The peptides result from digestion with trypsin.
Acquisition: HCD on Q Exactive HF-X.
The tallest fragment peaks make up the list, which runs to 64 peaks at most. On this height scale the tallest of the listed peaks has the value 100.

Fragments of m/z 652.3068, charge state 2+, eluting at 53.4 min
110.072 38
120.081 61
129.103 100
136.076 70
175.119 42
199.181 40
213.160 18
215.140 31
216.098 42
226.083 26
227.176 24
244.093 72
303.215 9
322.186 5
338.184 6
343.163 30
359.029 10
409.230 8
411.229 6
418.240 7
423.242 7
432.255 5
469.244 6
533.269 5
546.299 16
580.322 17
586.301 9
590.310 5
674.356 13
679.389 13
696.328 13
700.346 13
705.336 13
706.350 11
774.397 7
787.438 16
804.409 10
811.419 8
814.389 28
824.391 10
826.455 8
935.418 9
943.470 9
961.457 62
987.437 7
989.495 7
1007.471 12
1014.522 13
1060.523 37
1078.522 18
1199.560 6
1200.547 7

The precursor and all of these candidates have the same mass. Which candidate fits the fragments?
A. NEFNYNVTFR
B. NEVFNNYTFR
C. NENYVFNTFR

Answer: B, NEVFNNYTFR. Ion types: b and y; matched: 5 for A, 10 for B and 5 for C.

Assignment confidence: firm, 99%
Fragment annotation: 244.09 b2, 136.08 Imm-Y, 961.46 y7, 120.08 Imm-F, 216.10 a2, 175.12 y1, 1060.52 y8, 343.16 b3, 814.39 y6, 226.08 b2-H2O, 700.35 y5, 586.30 y4, 423.24 y3, 322.19 y2